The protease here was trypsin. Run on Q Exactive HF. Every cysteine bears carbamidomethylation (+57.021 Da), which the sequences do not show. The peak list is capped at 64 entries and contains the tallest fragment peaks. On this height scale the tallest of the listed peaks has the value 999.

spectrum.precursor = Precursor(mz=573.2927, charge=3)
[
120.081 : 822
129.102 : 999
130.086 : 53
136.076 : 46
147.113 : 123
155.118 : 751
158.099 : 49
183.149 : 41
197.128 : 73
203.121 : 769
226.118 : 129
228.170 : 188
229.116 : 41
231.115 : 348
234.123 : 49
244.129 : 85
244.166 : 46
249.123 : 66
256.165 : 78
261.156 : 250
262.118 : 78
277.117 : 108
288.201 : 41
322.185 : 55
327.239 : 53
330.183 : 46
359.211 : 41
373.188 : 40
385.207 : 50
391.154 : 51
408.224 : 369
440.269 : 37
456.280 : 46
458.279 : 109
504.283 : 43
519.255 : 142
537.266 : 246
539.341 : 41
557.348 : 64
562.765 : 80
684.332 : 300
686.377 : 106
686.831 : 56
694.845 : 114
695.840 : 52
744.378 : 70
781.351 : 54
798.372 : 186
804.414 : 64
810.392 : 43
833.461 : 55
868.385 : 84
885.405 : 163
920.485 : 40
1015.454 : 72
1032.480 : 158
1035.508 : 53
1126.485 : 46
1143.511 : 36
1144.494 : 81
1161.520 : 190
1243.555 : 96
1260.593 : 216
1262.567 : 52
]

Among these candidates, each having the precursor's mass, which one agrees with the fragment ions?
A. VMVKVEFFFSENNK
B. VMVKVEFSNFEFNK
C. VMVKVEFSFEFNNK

Choice B, VMVKVEFSNFEFNK. Match counts for b and y ions: 13 for A, 18 for B and 15 for C.

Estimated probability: 99%
Annotated peaks:
y1-H2O 129.102
imm F 120.081
a2 203.121
y3 408.224
b2 231.115
y5 684.332
y2 261.156
y4 537.266
y10 1260.593
y9 1161.520
int. VK 228.170
y6 798.372
y7 885.405
y8 1032.480
y4-H2O 519.255
y1 147.113
y11²⁺ 694.845
b4 458.279
int. EF 277.117
y10-NH3 1243.555
y2-NH3 244.129
y7-NH3 868.385
y9-NH3 1144.494
int. NF 262.118
y8-NH3 1015.454
y12²⁺ 744.378
int. EF-CO 249.123
b5 557.348
b7 833.461
y6-NH3 781.351
y1-NH3 130.086
int. VKV 327.239
int. NF-CO 234.123
int. VKVE 456.280
b3 330.183
int. KVEF 504.283
int. MVK 359.211
b5-H2O 539.341
int. VE 229.116
b8 920.485
b4-H2O 440.269
y9-H2O 1143.511